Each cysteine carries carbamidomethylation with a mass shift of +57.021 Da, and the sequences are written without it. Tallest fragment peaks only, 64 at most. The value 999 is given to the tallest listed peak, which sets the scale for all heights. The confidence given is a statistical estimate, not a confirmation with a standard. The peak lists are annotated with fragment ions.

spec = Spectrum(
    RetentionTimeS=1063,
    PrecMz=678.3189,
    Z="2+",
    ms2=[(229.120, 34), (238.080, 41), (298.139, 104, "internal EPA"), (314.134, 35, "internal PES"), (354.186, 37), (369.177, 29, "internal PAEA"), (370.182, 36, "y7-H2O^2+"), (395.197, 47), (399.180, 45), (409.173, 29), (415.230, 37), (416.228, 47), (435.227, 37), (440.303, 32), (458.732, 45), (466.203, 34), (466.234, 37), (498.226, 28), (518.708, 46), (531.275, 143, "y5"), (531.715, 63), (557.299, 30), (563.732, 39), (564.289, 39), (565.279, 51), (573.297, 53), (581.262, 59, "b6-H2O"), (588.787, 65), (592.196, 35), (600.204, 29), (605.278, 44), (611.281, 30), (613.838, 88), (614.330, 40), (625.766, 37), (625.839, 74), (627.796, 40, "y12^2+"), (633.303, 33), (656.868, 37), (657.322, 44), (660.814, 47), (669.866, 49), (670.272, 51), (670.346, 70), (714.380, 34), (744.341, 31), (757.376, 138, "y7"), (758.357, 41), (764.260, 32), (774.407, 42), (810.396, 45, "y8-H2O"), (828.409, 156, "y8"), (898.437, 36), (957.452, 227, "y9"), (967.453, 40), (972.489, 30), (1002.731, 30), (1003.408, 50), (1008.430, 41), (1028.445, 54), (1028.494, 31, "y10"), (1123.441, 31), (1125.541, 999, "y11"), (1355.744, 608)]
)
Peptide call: TEPAEAPEPESAK
Confidence in the match: 99%
Precursor mass error: -1.5 ppm
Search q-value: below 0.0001
Protein: CLC voltage-gated chloride channel (CCNA_02638, A0A0H3CCM1)
Location: 2-14
Protein's organism: Caulobacter vibrioides
Measured neutral mass: 1354.623 Da
Residues whose order the peaks leave open: P7-E8, P9-K13

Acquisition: Sample: Caulobacter vibrioides NA1000. Experimental condition: strain: NA1000; material: whole cells. Digest: trypsin. Instrument used: timsTOF Pro.